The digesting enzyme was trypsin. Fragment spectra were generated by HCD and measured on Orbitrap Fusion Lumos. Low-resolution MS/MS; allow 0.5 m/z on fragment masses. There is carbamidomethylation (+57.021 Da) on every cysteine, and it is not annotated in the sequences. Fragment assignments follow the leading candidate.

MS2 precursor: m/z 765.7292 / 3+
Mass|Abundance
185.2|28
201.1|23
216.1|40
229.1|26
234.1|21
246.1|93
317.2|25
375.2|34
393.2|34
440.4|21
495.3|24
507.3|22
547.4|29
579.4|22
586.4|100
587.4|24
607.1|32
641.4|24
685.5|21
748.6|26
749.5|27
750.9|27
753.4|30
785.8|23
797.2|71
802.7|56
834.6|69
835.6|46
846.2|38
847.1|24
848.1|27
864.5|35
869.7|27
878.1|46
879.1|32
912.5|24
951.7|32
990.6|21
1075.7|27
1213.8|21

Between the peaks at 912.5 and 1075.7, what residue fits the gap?
Between the peaks lies a gap of 163.2, matching tyrosine (Y), for which the residue mass is 163.1.

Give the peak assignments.
586.4 y6 | 685.5 y7 +V | 912.5 y9 +QV | 1075.7 y10 +Y | 607.1 y11^2 +H | 748.6 y14^2 +AVI | 797.2 y15^2 +P | 641.4 y18^3 +NNT | 216.1 b2 +TN | 317.2 y3 or b3 | 587.4 y6 isotope

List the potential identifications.
TNTGNNTPAVIHYQVVPGDGLK 99%

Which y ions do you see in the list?
y6, y7, y9, y10, y11, y14, y15 and y18.

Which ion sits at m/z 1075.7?
m/z 1075.7 is assigned as y10, that is, the last 10 residues (YQVVPGDGLK), charge 1+.